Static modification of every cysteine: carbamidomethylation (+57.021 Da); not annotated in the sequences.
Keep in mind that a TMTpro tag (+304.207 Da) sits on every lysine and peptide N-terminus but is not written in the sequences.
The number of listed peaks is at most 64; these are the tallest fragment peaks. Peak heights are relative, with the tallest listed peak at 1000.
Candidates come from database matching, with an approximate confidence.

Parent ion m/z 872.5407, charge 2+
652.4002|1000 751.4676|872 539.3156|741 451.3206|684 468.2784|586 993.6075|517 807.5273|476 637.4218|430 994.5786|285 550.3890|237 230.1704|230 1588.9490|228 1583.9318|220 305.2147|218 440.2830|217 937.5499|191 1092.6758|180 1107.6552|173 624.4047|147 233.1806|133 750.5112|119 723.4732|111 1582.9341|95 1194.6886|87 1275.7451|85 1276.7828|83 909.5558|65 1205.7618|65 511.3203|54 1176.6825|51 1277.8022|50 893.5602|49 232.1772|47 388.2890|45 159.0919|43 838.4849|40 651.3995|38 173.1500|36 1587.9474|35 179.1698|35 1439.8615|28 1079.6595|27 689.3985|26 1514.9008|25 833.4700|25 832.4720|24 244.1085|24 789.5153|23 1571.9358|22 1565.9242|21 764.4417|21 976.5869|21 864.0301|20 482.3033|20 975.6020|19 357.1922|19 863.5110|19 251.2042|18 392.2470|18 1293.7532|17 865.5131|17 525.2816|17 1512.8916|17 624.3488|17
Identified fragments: y(1) +K 451.3206, y(2) +V 550.3890, y(3) +S 637.4218, y(4) +L 750.5112, y(5) +G 807.5273, y(6) +W 993.6075, y(7) +V 1092.6758, y(8) +L 1205.7618, b(1) +Y 468.2784, b(2) +A 539.3156, b(3) +L 652.4002, b(4) +V 751.4676, b(5) +W 937.5499, b(6) +G 994.5786, b(7) +L 1107.6552, b(8) +S 1194.6886, b(9) +V 1293.7532, y(5)-H2O 789.5153, y(6)-H2O 975.6020, y(6)-NH3 976.5869, b(8)-H2O 1176.6825, b(9)-H2O 1275.7451, a(1) 440.2830, a(2) 511.3203, a(3) 624.4047, a(4) 723.4732, a(5) 909.5558, a(7) 1079.6595, precursor-NH3²⁺ 864.0301, int WG 244.1085, int WGL 357.1922, immonium W 159.0919, intact tag 305.2147
First choice: YALVWGLSVK, probability 99%
Molecular formula: C72[13C]14H136N14[15N]4O19
Calculated mass: 1743.0580 Da
Precursor error: +5.1 ppm
Cleavages seen: 9 of 9
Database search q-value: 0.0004
Protein: Developmentally-regulated GTP-binding protein 1 (DRG1, Q9Y295)
Protein positions: 335-344
Residues the ladder does not order: none

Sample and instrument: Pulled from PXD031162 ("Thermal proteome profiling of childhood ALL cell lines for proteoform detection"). The material is from Homo sapiens. Recorded for this sample: material: cells; health: childhood B cell precursor acute lymphoblastic leukemia; extract: soluble protein after heat treatment; fraction: 56. Peptides were produced with trypsin as the protease. Spectra from Q Exactive HF, fragmentation method HCD.